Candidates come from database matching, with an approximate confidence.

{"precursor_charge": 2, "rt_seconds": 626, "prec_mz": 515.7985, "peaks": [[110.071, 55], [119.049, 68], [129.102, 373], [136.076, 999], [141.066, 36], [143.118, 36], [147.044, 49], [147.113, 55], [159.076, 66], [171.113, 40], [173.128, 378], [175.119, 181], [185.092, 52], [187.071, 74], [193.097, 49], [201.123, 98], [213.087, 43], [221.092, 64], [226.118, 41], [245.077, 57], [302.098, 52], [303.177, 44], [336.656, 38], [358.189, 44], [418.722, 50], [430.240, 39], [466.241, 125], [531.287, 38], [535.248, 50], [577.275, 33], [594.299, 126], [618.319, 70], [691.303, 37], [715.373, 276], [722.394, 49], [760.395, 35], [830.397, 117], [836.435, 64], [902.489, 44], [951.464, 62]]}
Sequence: KNAAILEGSK (0.60) or anything else (0.40)
Observed mass: 1029.582 Da
Ion assignments: 147.113: y1, 902.489: y9, 129.102: y1-H2O, 226.118: b2-NH3

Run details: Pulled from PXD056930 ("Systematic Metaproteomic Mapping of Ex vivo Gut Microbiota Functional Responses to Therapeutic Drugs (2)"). Experimental condition: organism: human gut metagenome; material: feces (ex vivo cultured gut microbiota). The peptides result from digestion with trypsin. Instrument: Orbitrap Exploris 480 (fragmentation by HCD).